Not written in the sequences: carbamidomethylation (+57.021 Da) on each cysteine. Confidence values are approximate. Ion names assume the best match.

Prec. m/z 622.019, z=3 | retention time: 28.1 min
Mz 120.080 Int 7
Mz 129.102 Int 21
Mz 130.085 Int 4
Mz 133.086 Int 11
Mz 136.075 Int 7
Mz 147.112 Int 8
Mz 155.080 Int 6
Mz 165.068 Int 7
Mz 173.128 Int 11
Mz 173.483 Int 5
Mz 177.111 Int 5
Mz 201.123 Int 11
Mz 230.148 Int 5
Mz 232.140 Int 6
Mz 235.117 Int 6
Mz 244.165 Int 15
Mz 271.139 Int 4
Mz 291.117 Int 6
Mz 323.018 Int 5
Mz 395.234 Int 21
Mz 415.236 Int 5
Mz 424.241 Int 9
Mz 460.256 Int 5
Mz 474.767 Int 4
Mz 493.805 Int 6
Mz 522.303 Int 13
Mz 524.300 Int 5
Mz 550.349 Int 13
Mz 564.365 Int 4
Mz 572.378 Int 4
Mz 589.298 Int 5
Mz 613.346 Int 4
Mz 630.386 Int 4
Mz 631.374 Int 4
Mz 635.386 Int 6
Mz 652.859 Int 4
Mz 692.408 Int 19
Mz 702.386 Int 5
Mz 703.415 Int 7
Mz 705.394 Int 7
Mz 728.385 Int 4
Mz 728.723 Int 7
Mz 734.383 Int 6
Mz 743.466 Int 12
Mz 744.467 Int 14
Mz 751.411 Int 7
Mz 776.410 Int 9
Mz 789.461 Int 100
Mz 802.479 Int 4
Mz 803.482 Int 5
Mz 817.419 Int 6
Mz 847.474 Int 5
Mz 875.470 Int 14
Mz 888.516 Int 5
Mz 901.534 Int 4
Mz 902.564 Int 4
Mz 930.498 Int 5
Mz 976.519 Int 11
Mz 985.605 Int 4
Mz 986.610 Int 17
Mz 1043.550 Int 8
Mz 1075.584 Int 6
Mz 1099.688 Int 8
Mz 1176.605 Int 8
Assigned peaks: 522.30 y4; 635.39 y5; 692.41 y6; 789.46 y7; 395.23 y7++; 201.12 b2; 734.38 b7; 976.52 b8; 1075.58 b9; 173.13 a2; 415.24 internal PGIF; 120.08 imm(F)
Leading candidate: VTPHGLEK[+114.0429]VPGIFISR
Reliability: probable
Not ruled out: none in contention
Elemental formula: C85H138N24O23; Monoisotopic mass: 1863.0367 Da; Matched intensity: 37%; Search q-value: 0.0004

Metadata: The sample originates from Mus musculus. Sample details: material: liver tissue; health: hepatocellular carcinoma. Peptides were generated by digestion with trypsin. Run on Orbitrap Fusion, fragmented with HCD.